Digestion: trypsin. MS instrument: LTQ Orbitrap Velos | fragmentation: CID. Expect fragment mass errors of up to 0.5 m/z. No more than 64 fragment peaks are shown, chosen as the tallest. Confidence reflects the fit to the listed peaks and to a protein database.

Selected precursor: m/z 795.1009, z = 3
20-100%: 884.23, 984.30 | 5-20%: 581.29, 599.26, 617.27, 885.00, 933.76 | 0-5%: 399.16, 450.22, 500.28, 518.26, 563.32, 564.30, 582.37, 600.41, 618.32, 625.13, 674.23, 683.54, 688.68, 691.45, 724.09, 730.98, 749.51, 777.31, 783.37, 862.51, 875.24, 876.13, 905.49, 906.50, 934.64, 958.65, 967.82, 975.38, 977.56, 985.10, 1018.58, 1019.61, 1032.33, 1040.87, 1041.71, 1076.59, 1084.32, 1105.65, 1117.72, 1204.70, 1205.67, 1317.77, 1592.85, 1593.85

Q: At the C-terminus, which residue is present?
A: The residue is arginine (R).

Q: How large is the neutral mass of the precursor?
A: Taking the proton mass 1.00728 off the m/z and then multiplying by 3 gives 2382.281 Da.

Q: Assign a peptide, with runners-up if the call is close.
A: DTSLTVPPGIEGVVIDVQIFQR - 0.99

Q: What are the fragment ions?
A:
ion	m/z
y3 +FQR	450.22
y4 +I	563.32
y5 +Q	691.45
y7 +DV	905.49
y8 +I	1018.58
y16^2+	884.23
y17^2+ +V	933.76
y18^2+ +T	984.30
b5	518.26
b6 +V	617.27
b16	1593.85
b19^2+ +VQI	967.82
b6-H2O	599.26
b19-H2O^2+	958.65
y4 13C	564.30
b6-H2O 13C	600.41
b6 13C	618.32
y7 13C	906.50
y8 13C	1019.61

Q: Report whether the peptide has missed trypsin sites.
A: No.

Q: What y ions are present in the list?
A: y3, y4, y5, y7, y8, y16, y17 and y18.